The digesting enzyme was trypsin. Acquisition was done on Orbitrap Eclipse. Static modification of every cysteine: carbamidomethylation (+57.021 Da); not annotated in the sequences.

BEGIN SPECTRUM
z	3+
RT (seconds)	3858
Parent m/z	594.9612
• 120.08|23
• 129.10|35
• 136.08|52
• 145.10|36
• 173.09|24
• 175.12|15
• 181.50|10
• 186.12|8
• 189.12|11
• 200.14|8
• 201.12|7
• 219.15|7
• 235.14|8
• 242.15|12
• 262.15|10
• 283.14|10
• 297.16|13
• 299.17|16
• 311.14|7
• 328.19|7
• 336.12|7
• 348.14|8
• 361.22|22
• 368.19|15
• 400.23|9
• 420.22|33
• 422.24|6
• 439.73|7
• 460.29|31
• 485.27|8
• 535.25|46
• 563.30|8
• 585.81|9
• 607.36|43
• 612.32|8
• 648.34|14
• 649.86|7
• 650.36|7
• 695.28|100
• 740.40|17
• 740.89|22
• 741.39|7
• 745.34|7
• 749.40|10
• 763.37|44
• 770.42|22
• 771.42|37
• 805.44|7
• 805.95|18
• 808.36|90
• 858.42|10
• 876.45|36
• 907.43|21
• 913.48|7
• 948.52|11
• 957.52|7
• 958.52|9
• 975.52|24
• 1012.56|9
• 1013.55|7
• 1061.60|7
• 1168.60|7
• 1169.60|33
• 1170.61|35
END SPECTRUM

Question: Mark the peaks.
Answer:
- 175.12: y1+
- 420.22: y4+
- 535.25: y5+
- 695.28: y6+
- 348.14: y6++
- 808.36: y7+
- 907.43: y8+
- 186.12: b2+
- 485.27: b5+
- 648.34: b6+
- 763.37: b7+
- 876.45: b8+
- 975.52: b9+
- 297.16: b3-H2O+
- 328.19: int. DIV
- 336.12: int. GYD
- 136.08: imm Y

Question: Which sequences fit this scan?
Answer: GKELGYDIVLCDTSGR, 0.99
Likely also present: TAIQAKPDSVYFVVSR (3+), giving b2+ 173.09, y2+ 262.15, y3+ 361.22, y4+ 460.29, y5+ 607.36, y6+ 770.42, y10+ 1168.60